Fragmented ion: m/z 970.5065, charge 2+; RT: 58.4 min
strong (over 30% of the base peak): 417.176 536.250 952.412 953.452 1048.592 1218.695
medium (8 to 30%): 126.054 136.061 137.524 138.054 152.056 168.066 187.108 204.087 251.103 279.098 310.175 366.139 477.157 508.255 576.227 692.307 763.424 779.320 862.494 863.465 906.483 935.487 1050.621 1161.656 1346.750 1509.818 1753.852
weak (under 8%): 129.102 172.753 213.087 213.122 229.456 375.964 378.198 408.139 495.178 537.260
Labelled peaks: {"y2 +PA": 187.108, "y9": 1048.592, "y11 +GL": 1218.695, "y12 +Q": 1346.750, "b2 +DY": 279.098, "b3 +E": 408.139, "b4 +S": 495.178, "b7 +VQG": 779.320, "y7-NH3": 863.465, "b4-H2O": 477.157, "b5-H2O": 576.227, "a2": 251.103, "internal PAFRYK": 763.424}
Rank 1: DYESVQGLPAFRYKVPA
Chance of being right: 0.99
Could also be: n/a
Mods: none | Precursor error: +7.5 ppm | Explained intensity: 38% | Cleavages seen: 8 of 16 | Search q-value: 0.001 | Protein match: Lysosome membrane protein 2 (SCARB2, Q14108) | Protein positions: 283-299 | Organism: Homo sapiens | Observed mass: 1938.998 Da

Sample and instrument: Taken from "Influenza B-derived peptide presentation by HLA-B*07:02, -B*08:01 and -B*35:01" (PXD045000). Source species: Homo sapiens. Conditions of this sample: strain: C1R.B*35:01; material: B-lymphoblastoid cells; genotype: transfected with HLA-B*35:01; treatment: uninfected; extract: HLA class I peptides immunopurified with W6/32 antibody; fraction: pool 4. Data were acquired on peptides that had not been treated with a protease. The measurements were made on Q Exactive.